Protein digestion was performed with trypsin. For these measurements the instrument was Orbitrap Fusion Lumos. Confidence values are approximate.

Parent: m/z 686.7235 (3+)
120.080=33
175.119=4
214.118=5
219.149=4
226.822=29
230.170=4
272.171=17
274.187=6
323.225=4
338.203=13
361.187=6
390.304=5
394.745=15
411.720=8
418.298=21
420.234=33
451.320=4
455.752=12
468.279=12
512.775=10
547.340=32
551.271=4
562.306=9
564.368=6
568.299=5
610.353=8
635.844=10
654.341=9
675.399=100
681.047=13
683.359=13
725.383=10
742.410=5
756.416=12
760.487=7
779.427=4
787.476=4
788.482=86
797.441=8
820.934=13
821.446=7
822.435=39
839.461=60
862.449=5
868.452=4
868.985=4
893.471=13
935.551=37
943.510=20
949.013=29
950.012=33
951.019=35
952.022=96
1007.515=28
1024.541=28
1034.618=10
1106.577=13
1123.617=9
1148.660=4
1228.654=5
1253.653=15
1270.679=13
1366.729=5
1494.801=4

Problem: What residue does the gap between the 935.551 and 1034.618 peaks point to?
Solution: Gap of 99.067 observed, consistent with residue mass 99.068 for valine (V).

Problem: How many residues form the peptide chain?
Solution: Length: 15 residues.

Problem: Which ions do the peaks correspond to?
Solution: 175.119 y1 +R; 272.171 y2 +P; 742.410 y6; 839.461 y7 +P; 420.234 y7++; 455.752 y8++ +A; 1024.541 y9 +N; 512.775 y9++; 1123.617 y10 +V; 562.306 y10++; 1270.679 y11 +F; 635.844 y11++; 756.416 y13++ +QI; 820.934 y14++ +E; 418.298 b1 +[TMTpro]-I; 547.340 b2 +E; 675.399 b3 +Q; 788.482 b4 +I; 935.551 b5 +F; 1034.618 b6 +V; 1148.660 b7 +N; 654.341 y5-NH3; 725.383 y6-NH3; 822.435 y7-NH3; 411.720 y7-NH3++; 893.471 y8-NH3; 1007.515 y9-NH3; 1106.577 y10-NH3; 1253.653 y11-NH3; 1366.729 y12-NH3; 1494.801 y13-NH3; 390.304 a1; 760.487 a4; 681.047 precursor-NH3+++; 214.118 int(VN); 361.187 int(FVN); 568.299 int(PAGWR); 120.080 F immonium

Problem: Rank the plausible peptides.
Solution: [TMTpro]-IEQIFVNAPAGWRPR
Confidence in the match: 0.99

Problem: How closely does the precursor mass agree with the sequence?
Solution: The calculated m/z is 686.7238, so the error is -0.4 ppm.

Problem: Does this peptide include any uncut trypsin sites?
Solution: There are none.

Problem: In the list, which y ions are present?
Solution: y1, y2, y6, y7, y8, y9, y10, y11, y13 and y14.

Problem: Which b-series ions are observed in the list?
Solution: b1, b2, b3, b4, b5, b6 and b7.